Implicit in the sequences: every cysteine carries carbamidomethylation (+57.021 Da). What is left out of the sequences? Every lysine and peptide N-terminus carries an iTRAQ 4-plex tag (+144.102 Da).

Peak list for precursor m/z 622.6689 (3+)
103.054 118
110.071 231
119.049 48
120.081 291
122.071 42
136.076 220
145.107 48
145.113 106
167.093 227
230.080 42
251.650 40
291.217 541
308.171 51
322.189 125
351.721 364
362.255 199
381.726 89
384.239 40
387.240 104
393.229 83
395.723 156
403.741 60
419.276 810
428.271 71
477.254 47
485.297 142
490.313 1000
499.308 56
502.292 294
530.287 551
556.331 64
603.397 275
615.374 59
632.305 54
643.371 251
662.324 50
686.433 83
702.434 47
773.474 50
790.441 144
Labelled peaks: 291.22 = y1 | 362.26 = y2 | 419.28 = y3 | 490.31 = y4 | 603.40 = y5 | 393.23 = b2 | 530.29 = b3 | 643.37 = b4 | 322.19 = b4++ | 790.44 = b5 | 395.72 = b5++ | 477.25 = b6++ | 632.31 = b8++ | 686.43 = y6-CH4SO | 502.29 = a3 | 615.37 = a4 | 110.07 = Imm-H | 120.08 = Imm-F | 136.08 = Imm-Y
Possible sequences:
#1 TFHIFYYM[Oxidation]IAGAK (0.99)
PTMs: oxidation on M8 | Monoisotopic mass: 1864.9789 Da | Precursor mass error: +3.2 ppm | Bonds covered: 10 of 12 | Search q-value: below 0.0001 | Precursor neutral mass: 1864.985 Da

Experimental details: Sample from Homo sapiens. Sample conditions: material: brain vessel tissue; groups in itraq mix: control and three intracranial aneurysm subgroups (pooled). Enzyme: trypsin. Fragmentation by HCD; spectra measured on LTQ Orbitrap.